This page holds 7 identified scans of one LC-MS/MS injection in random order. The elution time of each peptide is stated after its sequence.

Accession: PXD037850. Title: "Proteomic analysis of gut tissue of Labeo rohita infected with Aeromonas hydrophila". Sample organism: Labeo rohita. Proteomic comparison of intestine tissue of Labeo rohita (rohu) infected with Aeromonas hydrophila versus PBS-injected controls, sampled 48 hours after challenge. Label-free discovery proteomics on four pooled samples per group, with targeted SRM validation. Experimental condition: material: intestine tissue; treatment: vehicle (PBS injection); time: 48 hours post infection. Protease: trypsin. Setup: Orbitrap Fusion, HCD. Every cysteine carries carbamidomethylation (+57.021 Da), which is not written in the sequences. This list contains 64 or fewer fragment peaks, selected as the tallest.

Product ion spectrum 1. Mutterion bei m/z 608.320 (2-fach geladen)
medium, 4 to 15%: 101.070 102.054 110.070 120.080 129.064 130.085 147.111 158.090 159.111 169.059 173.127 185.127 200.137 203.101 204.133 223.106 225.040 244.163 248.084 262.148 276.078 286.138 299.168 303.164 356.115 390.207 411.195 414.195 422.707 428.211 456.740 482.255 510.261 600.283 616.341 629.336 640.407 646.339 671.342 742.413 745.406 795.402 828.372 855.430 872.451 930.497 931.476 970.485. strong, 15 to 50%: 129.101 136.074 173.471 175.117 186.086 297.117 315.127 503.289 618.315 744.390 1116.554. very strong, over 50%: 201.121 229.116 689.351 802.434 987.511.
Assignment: VEGQLADLQSR
Posterior probability: 99%
Other possibilities: none close
Assignments: [(101.070, "imm. Q"), (102.054, "imm. E"), (158.090, "y1-NH3"), (175.117, "y1"), (185.127, "internal LA"), (186.086, "internal GQ"), (201.121, "a2"), (229.116, "b2"), (262.148, "y2"), (286.138, "b3"), (297.117, "internal EGQ-H2O"), (299.168, "internal GQL"), (315.127, "internal EGQ"), (390.207, "y3"), (414.195, "b4"), (428.211, "internal EGQL"), (456.740, "y8-H2O²⁺"), (503.289, "y4"), (618.315, "y5"), (671.342, "y6-H2O"), (689.351, "y6"), (802.434, "y7"), (930.497, "y8"), (970.485, "y9-NH3"), (987.511, "y9"), (1116.554, "y10")]
RT: 44.8 min

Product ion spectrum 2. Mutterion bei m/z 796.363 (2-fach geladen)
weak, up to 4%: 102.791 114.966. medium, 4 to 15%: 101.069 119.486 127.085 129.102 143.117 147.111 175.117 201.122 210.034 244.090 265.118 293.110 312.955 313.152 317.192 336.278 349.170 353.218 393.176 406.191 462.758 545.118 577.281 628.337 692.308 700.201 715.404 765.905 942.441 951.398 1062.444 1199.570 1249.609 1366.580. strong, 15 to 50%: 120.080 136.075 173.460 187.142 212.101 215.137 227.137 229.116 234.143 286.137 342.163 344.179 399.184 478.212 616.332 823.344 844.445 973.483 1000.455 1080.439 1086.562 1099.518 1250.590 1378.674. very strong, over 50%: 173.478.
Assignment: (+42.01)-ALDGIEQMDVEDSK
Posterior probability: 99%
Other possibilities: none close
Assignments: [(101.069, "imm. Q"), (129.102, "y1-H2O"), (147.111, "y1"), (227.137, "b2"), (234.143, "y2"), (286.137, "internal LDG"), (342.163, "b3"), (349.170, "y3"), (399.184, "b4"), (478.212, "y4"), (577.281, "y5"), (692.308, "y6"), (823.344, "y7"), (951.398, "y8"), (1062.444, "y9-H2O"), (1080.439, "y9")]
RT: 85.9 min

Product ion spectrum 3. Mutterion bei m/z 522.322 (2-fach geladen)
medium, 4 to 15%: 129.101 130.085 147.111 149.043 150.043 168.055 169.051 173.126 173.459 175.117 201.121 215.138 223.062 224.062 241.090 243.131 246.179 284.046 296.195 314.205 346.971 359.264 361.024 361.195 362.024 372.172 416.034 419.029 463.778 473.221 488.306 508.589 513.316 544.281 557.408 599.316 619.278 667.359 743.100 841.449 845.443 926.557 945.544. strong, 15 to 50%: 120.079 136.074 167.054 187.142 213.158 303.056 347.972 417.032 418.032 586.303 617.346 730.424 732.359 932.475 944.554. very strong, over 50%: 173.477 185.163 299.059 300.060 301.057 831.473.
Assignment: VLTLEELVK
Posterior probability: 99%
Other possibilities: none close
Assignments: [(129.101, "y1-H2O"), (130.085, "y1-NH3"), (147.111, "y1"), (185.163, "a2"), (213.158, "b2"), (246.179, "y2"), (296.195, "b3-H2O"), (314.205, "b3"), (359.264, "y3"), (372.172, "internal LEE"), (463.778, "y8-H2O²⁺"), (473.221, "internal TLEE"), (488.306, "y4"), (513.316, "p-H2O²⁺"), (617.346, "y5"), (667.359, "b6-H2O"), (730.424, "y6"), (831.473, "y7"), (926.557, "y8-H2O"), (944.554, "y8")]
RT: 75.6 min

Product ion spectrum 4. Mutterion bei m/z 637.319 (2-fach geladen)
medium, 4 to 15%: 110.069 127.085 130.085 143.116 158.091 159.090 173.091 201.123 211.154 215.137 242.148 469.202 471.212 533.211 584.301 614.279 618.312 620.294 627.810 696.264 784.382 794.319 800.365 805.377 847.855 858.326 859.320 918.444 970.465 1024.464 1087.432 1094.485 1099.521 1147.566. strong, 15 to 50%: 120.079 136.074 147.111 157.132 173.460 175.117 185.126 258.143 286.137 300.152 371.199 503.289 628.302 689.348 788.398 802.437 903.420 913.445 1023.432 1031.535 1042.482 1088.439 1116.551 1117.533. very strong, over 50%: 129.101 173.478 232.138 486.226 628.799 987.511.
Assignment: RVDDQWLEGR
Posterior probability: 99%
Other possibilities: none close
Assignments: [(158.091, "y1-NH3"), (159.090, "imm. W"), (175.117, "y1"), (232.138, "y2"), (300.152, "internal LEG"), (371.199, "b3"), (469.202, "b4-NH3"), (486.226, "b4"), (614.279, "b5"), (628.302, "p-H2O²⁺"), (628.799, "p-NH3²⁺"), (788.398, "y6"), (800.365, "b6"), (903.420, "y7"), (913.445, "b7"), (1024.464, "b8-H2O"), (1042.482, "b8"), (1099.521, "b9")]
RT: 47.3 min

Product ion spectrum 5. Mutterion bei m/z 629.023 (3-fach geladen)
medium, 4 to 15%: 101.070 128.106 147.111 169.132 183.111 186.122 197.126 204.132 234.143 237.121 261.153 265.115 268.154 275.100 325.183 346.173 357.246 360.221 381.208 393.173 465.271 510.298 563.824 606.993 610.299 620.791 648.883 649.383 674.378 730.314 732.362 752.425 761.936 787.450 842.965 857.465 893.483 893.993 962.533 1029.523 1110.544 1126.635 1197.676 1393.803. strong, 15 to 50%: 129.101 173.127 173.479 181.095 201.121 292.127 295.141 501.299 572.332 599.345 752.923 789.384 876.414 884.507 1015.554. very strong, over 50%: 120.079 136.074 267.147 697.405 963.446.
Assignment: VTYQPVAGGKPLSVQVGGK
Posterior probability: 99%
Other possibilities: none close
Assignments: [(101.070, "imm. Q"), (129.101, "y1-H2O"), (136.074, "imm. Y"), (147.111, "y1"), (173.127, "a2"), (183.111, "b2-H2O"), (186.122, "y2-H2O"), (201.121, "b2"), (204.132, "y2"), (261.153, "y3"), (325.183, "internal QPV"), (346.173, "b3-H2O"), (360.221, "y4"), (393.173, "internal TYQ"), (510.298, "internal PVAGGK"), (563.824, "y12²⁺"), (599.345, "y13²⁺"), (648.883, "y14²⁺"), (649.383, "y14²⁺ isotope"), (674.378, "y7"), (697.405, "y15²⁺"), (752.425, "y16-H2O²⁺"), (752.923, "y16-NH3²⁺"), (842.965, "y17²⁺"), (884.507, "y9"), (893.483, "y18²⁺"), (893.993, "y18²⁺ isotope"), (1197.676, "y13"), (1393.803, "y15")]
Probably co-isolated: FFSSGCAPGISK [z=2] - y2 234.143, b2 295.141, y5 501.299, y6 572.332, y7 732.362, y8 789.384, y9 876.414, y10 963.446
RT: 51.1 min

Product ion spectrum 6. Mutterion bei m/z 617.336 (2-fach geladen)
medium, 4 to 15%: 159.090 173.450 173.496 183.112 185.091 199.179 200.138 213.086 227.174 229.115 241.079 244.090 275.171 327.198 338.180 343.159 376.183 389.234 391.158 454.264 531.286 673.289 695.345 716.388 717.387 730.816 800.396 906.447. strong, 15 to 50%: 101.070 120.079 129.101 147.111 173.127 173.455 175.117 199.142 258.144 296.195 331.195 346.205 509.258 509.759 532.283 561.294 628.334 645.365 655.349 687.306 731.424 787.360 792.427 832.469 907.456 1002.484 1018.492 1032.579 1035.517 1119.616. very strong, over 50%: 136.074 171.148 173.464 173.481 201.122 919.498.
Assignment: VVQDFLWAQK
Posterior probability: 99%
Other possibilities: none close
Assignments: [(101.070, "imm. Q"), (120.079, "imm. F"), (129.101, "y1-H2O"), (147.111, "y1"), (159.090, "imm. W"), (171.148, "a2"), (199.142, "b2"), (258.144, "y2-NH3"), (275.171, "y2"), (327.198, "b3"), (343.159, "internal VQD"), (346.205, "y3"), (376.183, "internal DFL"), (391.158, "internal QDF"), (509.258, "y8-H2O²⁺"), (509.759, "y8-H2O²⁺ isotope"), (532.283, "y4"), (628.334, "y5-NH3"), (645.365, "y5"), (792.427, "y6"), (907.456, "y7"), (1018.492, "y8-NH3"), (1035.517, "y8")]
RT: 69.9 min

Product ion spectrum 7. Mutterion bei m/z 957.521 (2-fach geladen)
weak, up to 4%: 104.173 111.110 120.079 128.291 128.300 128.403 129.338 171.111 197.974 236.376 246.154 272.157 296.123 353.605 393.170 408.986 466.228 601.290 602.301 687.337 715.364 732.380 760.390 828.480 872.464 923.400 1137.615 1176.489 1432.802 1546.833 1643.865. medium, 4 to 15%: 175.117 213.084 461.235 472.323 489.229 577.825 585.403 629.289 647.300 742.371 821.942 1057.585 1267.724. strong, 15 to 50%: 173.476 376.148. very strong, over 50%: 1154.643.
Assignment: LGTPDYLPTQQDILLAR
Posterior probability: 99%
Other possibilities: none close
Assignments: [(171.111, "b2"), (175.117, "y1"), (213.084, "internal PD"), (246.154, "y2"), (272.157, "b3"), (376.148, "internal PDY"), (466.228, "b5-H2O"), (472.323, "y4"), (489.229, "internal PDYL"), (577.825, "y10²⁺"), (585.403, "y5"), (629.289, "b6-H2O"), (647.300, "b6"), (742.371, "b7-H2O"), (760.390, "b7"), (821.942, "y14²⁺"), (828.480, "y7"), (872.464, "y15²⁺"), (1057.585, "y9"), (1137.615, "y10-NH3"), (1154.643, "y10"), (1267.724, "y11")]
RT: 83.7 min